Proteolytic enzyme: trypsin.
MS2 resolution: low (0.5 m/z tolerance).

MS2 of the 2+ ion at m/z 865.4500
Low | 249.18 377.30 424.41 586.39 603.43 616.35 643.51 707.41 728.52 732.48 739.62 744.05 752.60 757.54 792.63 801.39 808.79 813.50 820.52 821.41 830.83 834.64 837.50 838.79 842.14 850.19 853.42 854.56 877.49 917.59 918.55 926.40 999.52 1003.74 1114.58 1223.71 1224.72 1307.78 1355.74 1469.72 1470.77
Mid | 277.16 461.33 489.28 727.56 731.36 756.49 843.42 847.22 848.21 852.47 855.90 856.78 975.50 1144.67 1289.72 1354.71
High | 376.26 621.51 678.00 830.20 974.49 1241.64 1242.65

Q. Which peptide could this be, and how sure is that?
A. FEVLPGLGWDNLQNK
Confidence in the match: 0.99

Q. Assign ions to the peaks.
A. a2 = 249.18, b2 = 277.16, b3 = 376.26, b3 isotope = 377.30, a4 = 461.33, b4 = 489.28, b5 = 586.39, y5 = 616.35, y11++ = 621.51, b6 = 643.51, y12++ = 678.00, y13++ = 727.56, y6 = 731.36, y6 isotope = 732.48, b7 = 756.49, b7 isotope = 757.54, b8 = 813.50, p-H2O++ = 856.78, y7 = 917.59, y7 isotope = 918.55, y8 = 974.49, y8 isotope = 975.50, b9 = 999.52, b10 = 1114.58, y10 = 1144.67, y11-H2O = 1223.71, y11-NH3 = 1224.72, y11 = 1241.64, y11 isotope = 1242.65, y12 = 1354.71, y12 isotope = 1355.74, b13 = 1469.72, b13 isotope = 1470.77

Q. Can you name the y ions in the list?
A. y5, y6, y7, y8, y10, y11, y12 and y13.

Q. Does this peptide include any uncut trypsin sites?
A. Missed sites: 0.

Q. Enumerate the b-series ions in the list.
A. b2, b3, b4, b5, b6, b7, b8, b9, b10 and b13.